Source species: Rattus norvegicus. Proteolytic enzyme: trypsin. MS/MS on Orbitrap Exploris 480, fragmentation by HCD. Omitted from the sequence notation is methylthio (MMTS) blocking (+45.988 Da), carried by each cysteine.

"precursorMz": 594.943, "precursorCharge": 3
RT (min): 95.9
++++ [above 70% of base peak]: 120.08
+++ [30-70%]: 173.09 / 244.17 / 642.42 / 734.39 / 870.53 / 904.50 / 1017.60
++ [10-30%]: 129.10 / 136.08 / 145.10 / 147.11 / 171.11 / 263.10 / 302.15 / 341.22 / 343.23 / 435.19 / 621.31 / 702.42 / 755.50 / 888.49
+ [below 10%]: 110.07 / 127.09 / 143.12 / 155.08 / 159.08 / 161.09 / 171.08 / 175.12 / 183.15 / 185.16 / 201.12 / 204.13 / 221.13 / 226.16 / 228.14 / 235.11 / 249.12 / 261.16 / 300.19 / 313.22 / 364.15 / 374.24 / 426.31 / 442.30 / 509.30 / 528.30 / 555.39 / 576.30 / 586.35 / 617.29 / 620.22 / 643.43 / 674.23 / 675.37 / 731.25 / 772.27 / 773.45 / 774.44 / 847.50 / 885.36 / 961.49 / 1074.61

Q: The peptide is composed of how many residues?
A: It contains 16 residues.

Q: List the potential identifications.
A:
1) QLCDNAGFDATNILNK | 99%

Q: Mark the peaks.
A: {"Imm-F": 120.08, "y1-H2O+": 129.10, "y1+": 147.11, "y4++": 244.17, "y2+": 261.16, "internal NIL": 341.22, "y3+": 374.24, "b5+": 620.22, "b6-NH3+": 674.23, "y6+": 702.42, "b7-NH3+": 731.25, "y7+": 773.45, "y8+": 888.49}
Likely also present: ATFDISLVVPK (2+), giving b2+ 173.09, y3+ 343.23, b4+ 435.19, y4+ 442.30, y5+ 555.39, y6+ 642.42, y7+ 755.50, y8+ 870.53, y9+ 1017.60